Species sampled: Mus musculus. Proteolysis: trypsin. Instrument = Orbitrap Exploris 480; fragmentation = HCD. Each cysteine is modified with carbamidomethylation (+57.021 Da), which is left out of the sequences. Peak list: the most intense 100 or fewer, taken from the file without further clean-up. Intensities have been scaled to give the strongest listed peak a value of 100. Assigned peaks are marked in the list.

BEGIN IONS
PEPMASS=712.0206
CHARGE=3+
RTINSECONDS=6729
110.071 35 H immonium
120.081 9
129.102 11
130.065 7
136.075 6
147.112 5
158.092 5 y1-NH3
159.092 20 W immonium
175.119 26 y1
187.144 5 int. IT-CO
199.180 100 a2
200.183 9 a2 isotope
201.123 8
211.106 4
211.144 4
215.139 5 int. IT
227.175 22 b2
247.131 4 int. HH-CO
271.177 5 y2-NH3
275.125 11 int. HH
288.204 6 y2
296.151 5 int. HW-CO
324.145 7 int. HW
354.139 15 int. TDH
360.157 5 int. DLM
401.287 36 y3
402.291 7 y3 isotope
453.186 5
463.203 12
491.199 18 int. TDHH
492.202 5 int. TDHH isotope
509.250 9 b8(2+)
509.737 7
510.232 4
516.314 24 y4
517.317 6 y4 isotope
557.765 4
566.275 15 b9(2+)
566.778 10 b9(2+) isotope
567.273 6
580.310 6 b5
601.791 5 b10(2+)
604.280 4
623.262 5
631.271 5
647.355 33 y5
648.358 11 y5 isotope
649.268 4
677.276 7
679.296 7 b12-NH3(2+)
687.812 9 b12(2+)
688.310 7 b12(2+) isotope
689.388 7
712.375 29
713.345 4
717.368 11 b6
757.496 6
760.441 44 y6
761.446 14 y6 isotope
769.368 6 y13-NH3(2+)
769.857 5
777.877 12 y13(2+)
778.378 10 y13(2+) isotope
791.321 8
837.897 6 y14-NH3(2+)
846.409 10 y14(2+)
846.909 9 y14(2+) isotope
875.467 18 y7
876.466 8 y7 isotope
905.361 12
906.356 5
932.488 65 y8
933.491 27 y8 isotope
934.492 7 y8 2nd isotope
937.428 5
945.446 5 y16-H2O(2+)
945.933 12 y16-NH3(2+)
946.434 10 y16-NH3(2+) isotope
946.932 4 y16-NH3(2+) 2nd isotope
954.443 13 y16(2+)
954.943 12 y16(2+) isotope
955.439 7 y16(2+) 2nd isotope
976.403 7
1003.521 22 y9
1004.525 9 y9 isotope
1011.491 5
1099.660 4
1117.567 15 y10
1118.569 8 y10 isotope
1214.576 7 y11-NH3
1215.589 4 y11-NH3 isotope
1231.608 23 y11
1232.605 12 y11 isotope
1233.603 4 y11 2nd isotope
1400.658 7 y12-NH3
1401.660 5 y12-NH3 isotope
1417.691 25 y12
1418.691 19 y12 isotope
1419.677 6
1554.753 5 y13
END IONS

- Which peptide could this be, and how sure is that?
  {"LITDHHWNNAGDLMDLIR": "secure, 99%"}